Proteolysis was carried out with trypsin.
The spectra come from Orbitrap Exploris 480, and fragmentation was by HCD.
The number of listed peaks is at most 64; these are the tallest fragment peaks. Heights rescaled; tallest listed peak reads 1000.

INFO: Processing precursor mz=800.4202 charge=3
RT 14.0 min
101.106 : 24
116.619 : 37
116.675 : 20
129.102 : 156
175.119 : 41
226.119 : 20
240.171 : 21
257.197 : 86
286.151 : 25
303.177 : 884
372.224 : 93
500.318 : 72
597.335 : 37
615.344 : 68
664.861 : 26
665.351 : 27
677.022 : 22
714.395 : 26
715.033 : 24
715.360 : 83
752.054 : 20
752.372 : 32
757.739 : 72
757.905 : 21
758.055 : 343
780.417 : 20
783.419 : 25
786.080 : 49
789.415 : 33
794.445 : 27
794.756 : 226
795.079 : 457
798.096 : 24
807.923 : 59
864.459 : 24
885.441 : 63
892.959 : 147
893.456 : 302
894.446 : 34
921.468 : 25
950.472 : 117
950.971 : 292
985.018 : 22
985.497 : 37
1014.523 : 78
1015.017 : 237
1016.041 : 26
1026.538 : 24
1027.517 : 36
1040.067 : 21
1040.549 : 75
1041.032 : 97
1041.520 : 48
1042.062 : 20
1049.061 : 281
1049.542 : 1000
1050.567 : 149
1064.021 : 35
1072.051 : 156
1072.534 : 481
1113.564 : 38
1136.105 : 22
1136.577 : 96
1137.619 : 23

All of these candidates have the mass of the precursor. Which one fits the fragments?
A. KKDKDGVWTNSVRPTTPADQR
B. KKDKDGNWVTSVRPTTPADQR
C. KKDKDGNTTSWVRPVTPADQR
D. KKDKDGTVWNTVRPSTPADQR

The answer is B. Counting the matched b and y ions gives 15 for A, 17 for B, 13 for C and 14 for D.

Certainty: very strong
Fragment annotation:
101.106 a1
129.102 b2++
175.119 y1
240.171 b2-NH3
257.197 b2
286.151 y2-NH3
303.177 y2
372.224 b3
500.318 b4
597.335 b5-H2O
615.344 b5
664.861 y12++
714.395 y13++
757.905 b13++
794.756 precursor-NH3+++
864.459 y15++
885.441 y8
892.959 y16++
893.456 y16++ isotope
950.472 y17++
1014.523 y18++
1049.061 b19++
1072.051 y19++